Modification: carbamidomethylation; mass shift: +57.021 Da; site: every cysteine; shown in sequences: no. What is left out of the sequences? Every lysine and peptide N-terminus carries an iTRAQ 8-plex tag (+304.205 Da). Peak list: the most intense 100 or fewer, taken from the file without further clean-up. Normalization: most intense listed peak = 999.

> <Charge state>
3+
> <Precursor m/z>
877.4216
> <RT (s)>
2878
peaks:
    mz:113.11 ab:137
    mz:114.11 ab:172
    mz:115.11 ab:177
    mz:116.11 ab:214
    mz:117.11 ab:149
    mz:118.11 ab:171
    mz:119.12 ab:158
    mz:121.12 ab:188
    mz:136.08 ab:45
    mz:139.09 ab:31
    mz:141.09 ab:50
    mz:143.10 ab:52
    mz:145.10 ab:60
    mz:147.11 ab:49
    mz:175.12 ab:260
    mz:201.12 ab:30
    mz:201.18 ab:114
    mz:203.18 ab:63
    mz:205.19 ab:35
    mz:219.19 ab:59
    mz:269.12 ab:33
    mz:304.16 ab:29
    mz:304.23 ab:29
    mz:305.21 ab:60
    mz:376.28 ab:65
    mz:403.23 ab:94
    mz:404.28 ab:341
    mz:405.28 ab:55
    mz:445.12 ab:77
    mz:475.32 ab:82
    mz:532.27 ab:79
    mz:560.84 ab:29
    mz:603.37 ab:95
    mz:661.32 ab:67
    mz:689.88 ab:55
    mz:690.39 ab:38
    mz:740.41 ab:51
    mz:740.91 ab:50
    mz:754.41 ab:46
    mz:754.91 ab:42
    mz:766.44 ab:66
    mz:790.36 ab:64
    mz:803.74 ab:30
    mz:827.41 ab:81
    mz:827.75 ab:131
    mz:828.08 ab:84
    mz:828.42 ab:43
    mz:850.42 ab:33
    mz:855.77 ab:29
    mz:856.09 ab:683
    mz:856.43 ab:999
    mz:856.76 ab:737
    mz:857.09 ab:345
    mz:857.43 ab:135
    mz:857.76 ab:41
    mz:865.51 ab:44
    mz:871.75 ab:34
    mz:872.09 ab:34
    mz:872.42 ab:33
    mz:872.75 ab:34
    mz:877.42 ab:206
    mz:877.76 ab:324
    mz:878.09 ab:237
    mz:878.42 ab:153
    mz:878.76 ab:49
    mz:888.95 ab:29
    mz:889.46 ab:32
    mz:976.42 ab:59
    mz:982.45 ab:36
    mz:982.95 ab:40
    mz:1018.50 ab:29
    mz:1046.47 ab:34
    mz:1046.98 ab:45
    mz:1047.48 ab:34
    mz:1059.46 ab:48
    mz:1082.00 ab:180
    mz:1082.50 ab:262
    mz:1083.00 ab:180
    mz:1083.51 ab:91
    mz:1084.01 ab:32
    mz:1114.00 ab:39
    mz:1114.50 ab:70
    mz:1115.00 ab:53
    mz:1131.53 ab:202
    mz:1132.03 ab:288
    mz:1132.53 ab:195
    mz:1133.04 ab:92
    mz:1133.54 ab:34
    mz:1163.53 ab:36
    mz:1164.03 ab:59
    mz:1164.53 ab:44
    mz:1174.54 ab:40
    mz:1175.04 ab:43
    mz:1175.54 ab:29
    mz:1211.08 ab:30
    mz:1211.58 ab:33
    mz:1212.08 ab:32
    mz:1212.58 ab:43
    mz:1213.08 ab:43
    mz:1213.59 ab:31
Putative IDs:
1. VAQYVVREEEM(+15.99)GEEEEVER	99%
Chemical formula: C103[13C]7H176N29[15N]O42S
Calculated monoisotopic mass: 2629.2484 Da
Order not fixed by the main ion series: V6-R7, G12-E13
Fragment annotation:
ion	m/z
reporter	113.11
reporter	114.11
reporter	115.11
reporter	116.11
reporter	117.11
reporter	118.11
reporter	119.12
reporter	121.12
imm. Y	136.08
y1	175.12
y2	304.16
intact tag	305.21
a1	376.28
y3	403.23
b1	404.28
b1 13C	405.28
b2	475.32
y4	532.27
b7++	560.84
b3	603.37
y5	661.32
b9++	689.88
b9++ 13C	690.39
b10++	754.41
b10++ 13C	754.91
b4	766.44
y6	790.36
parent-CH4SO+++	856.09
parent-CH4SO+++ 13C	856.43
parent-CH4SO+++ 13C2	856.76
parent-CH4SO+++ 13C3	857.09
b5	865.51
parent+++	877.42
parent+++ 13C	877.76
parent+++ 13C2	878.09
parent+++ 13C3	878.42
y8	976.42
y9-CH4SO	1059.46
y18-CH4SO++	1082.00
y18-CH4SO++ 13C	1082.50
y18-CH4SO++ 13C2	1083.00
y18-CH4SO++ 13C3	1083.51
y18++	1114.00
y18++ 13C	1114.50
y18++ 13C2	1115.00

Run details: This one is from Rattus rattus. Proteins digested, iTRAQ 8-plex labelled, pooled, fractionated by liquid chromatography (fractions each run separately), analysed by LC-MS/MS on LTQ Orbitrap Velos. Recorded for this sample: material: INS-1E insulinoma cells; strain: INS-1E. Proteolytic enzyme: trypsin. The mass spectrometer used was LTQ Orbitrap Velos, with HCD as the fragmentation method.